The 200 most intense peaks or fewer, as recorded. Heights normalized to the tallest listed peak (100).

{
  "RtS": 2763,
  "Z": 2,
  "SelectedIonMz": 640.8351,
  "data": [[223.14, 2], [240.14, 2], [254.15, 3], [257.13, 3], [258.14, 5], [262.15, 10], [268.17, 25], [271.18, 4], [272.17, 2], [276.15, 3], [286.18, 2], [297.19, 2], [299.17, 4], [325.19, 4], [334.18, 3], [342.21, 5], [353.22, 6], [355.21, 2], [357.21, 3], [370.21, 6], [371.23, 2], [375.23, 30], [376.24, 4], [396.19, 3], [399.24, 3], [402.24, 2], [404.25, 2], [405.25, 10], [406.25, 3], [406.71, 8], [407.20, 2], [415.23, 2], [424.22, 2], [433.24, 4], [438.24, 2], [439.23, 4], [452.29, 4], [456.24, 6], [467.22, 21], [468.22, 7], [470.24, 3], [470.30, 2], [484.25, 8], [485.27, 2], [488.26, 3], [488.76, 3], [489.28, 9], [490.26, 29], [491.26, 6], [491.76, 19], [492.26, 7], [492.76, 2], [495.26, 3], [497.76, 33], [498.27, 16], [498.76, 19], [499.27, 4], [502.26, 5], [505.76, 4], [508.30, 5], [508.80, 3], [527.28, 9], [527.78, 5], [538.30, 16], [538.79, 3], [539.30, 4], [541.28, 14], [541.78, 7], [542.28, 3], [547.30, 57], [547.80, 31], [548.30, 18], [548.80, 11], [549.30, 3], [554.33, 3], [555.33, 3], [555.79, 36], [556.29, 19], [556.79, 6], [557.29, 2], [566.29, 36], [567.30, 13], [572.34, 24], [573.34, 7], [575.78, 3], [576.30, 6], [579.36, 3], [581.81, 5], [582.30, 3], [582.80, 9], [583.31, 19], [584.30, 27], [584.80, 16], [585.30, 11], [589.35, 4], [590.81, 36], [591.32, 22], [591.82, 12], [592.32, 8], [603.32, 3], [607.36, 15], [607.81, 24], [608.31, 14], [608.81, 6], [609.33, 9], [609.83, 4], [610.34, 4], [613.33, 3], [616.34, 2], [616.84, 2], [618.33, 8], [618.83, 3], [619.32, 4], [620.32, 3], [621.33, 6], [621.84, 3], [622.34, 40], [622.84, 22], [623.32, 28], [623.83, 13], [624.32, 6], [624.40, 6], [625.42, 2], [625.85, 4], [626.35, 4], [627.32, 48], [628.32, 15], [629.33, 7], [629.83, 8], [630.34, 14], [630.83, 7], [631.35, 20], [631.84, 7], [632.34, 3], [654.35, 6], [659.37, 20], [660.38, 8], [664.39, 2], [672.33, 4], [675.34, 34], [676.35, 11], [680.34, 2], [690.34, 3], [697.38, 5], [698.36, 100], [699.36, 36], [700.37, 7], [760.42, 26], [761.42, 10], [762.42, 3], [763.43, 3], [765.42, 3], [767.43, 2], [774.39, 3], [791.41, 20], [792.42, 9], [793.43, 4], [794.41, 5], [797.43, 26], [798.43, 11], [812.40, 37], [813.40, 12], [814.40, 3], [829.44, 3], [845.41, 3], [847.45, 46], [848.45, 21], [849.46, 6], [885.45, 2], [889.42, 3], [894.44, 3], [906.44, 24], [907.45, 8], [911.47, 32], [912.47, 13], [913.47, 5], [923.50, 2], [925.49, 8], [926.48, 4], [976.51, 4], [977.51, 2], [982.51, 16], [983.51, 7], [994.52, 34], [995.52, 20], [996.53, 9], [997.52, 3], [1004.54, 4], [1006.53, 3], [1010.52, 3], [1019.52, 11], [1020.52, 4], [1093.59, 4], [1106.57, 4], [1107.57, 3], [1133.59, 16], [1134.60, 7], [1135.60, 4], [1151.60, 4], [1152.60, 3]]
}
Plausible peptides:
* LGGAANVAHN(+0.98)ISR, 0.99
Modifications: deamidation on N10 | Chemical formula: C53H89N19O18 | Error: -6.0 ppm | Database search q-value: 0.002 | Residues whose order the peaks leave open: none
Peak annotations: 257.13: int AAN | 262.15: y2 | 271.18: a4 | 299.17: b4 | 342.21: a5 | 370.21: b5 | 375.23: y3 | 376.24: y3 M+1 | 456.24: y8(2+) | 467.22: b6-NH3 | 468.22: b6-NH3 M+1 | 484.25: b6 | 490.26: y4 | 491.26: y4 M+1 | 491.76: y9(2+) | 492.26: y9(2+) M+1 | 492.76: y9(2+) M+2 | 527.28: y10(2+) | 527.78: y10(2+) M+1 | 555.79: y11(2+) | 556.29: y11(2+) M+1 | 556.79: y11(2+) M+2 | 557.29: y11(2+) M+3 | 566.29: b7-NH3 | 567.30: b7-NH3 M+1 | 575.78: y12-NH3(2+) | 583.31: b7 | 584.30: y12(2+) | 584.80: y12(2+) M+1 | 585.30: y12(2+) M+2 | 627.32: y5 | 628.32: y5 M+1 | 629.33: y5 M+2 | 631.84: precursor-H2O(2+) | 632.34: precursor-H2O(2+) M+1 | 654.35: b8 | 680.34: y6-H2O | 698.36: y6 | 699.36: y6 M+1 | 700.37: y6 M+2 | 774.39: b9-NH3 | 791.41: b9 | 792.42: b9 M+1 | 797.43: y7 | 798.43: y7 M+1 | 889.42: b10-NH3 | 894.44: y8-NH3 | 906.44: b10 | 907.45: b10 M+1 | 911.47: y8 | 912.47: y8 M+1 | 913.47: y8 M+2 | 982.51: y9 | 983.51: y9 M+1 | 1019.52: b11 | 1020.52: b11 M+1 | 1106.57: b12 | 1107.57: b12 M+1

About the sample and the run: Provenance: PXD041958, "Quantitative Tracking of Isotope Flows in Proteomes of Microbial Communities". Conditions of this sample: organism: acid mine drainage microbial community; material: biofilm; time: time point 0; setting: laboratory bioreactor, 40 °C, aerobic. The peptides come from proteins digested with trypsin. Spectra were acquired by CID fragmentation; the instrument was LTQ Orbitrap Velos.